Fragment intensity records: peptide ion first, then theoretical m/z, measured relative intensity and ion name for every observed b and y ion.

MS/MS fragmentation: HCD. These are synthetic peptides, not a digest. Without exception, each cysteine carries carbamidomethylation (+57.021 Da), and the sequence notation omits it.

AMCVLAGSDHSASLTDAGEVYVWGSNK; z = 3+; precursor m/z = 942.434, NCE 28
  147.11|17 y1
  203.08|11 b2
  261.16|12 y2
  348.19|16 y3
  363.12|75 b3
  405.21|65 y4
  462.18|27 b4
  575.27|20 b5
  591.29|100 y5
  646.31|29 b6
  690.36|54 y6
  844.37|15 b17^2+
  853.42|96 y7
  952.49|69 y8
  960.96|11 y18^2+
  1042.44|21 b10
  1090.50|39 y21^2+
  1126.02|48 y22^2+
  1138.55|83 y10
  1182.56|35 y23^2+
  1209.59|36 y11
  1232.09|17 y24^2+
  1312.11|17 y25^2+
  1324.62|38 y12
  1400.63|16 b14
  1425.66|22 y13

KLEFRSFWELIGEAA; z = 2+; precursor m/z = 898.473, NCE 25
  161.09|8 y2
  242.19|2 b2
  290.13|2 y3
  347.16|8 y4
  371.23|4 b3
  460.24|13 y5
  518.30|1 b4
  547.79|1 b8^2+
  573.32|7 y6
  612.31|8 b9^2+
  668.86|60 b10^2+
  674.40|3 b5
  702.37|4 y7
  725.40|98 b11^2+
  753.91|20 b12^2+
  761.43|2 b6
  818.43|100 b13^2+
  834.43|1 y14^2+
  853.95|97 b14^2+
  888.45|3 y8
  908.50|6 b7
  1094.58|5 b8
  1223.62|7 b9
  1336.70|6 b10
  1449.79|1 b11

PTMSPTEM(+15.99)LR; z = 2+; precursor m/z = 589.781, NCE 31
  175.12|12 y1
  199.11|59 b2
  288.20|2 y2
  330.15|15 b3
  381.69|20 y6^2+
  417.18|21 b4
  425.21|8 y7^2+
  435.24|3 y3
  541.25|2 y9^2+
  564.28|2 y4
  665.33|7 y5
  762.38|100 y6
  849.41|69 y7
  980.45|71 y8
  1081.50|47 y9

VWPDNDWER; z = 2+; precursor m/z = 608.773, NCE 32
  175.12|7 y1
  286.15|19 b2
  304.16|2 y2
  466.20|37 y7^2+
  490.24|12 y3
  559.24|3 y8^2+
  605.27|2 y4
  719.31|20 y5
  834.34|13 y6
  913.38|1 b7
  931.39|100 y7
  1117.47|1 y8

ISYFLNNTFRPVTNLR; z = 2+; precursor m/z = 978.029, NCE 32
  175.12|85 y1
  201.12|16 b2
  288.20|12 y2
  364.19|21 b3
  402.25|11 y3
  501.80|9 y8^2+
  503.29|21 y4
  511.26|30 b4
  552.32|7 y9^2+
  609.34|12 y10^2+
  666.36|7 y11^2+
  699.41|100 y6
  722.90|10 y12^2+
  796.44|12 y13^2+
  852.43|7 b7
  877.97|13 y14^2+
  921.49|11 y15^2+
  1256.64|29 b10
  1452.76|7 b12
  1667.85|8 b14
  1780.94|11 b15